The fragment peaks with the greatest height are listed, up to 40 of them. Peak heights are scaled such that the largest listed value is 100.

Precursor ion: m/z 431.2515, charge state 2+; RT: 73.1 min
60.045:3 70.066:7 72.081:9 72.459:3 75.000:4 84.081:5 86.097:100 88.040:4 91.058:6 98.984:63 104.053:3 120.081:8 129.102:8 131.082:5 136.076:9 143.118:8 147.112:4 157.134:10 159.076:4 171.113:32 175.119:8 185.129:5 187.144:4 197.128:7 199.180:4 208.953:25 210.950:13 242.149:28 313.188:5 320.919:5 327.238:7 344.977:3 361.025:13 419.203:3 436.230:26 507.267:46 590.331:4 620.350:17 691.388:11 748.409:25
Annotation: 175.119 is y1; 436.230 is y4; 507.267 is y5; 620.350 is y6; 691.388 is y7; 748.409 is y8; 171.113 is b2; 242.149 is b3; 419.203 is y4-NH3; 143.118 is a2; 157.134 is internal AL-CO; 185.129 is internal AL; 313.188 is internal GALA; 86.097 is imm. L/I; 120.081 is imm. F
Peptide candidates: {"LGALAGGFR": "99%"}
Formula: C39H64N12O10 | Theoretical neutral mass: 860.4868 Da | Share of listed intensity explained: 60% | Backbone bonds with an ion: 6 of 8 | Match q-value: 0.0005 | Neutral mass: 860.488 Da | Order not shown by the fragments: G6-F8

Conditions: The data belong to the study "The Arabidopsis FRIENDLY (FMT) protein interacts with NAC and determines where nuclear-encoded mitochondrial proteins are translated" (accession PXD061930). The biological material was derived from Arabidopsis thaliana. The study asks which proteins are near the Arabidopsis FRIENDLY (FMT) protein during translation, using TurboID proximity labelling. Seedlings expressing Turbo-FMT or the Turbo-YFP control were labelled with biotin, with or without prior cycloheximide to block translation. Biotinylated proteins were purified and identified by LC-MS/MS. Sample conditions: material: seedlings; time: 8 days growth, 6 h biotin labelling; medium: liquid medium; extract: streptavidin-purified biotinylated proteins, on-bead trypsin digest. Proteins were digested with trypsin. The instrument used was Q Exactive Plus.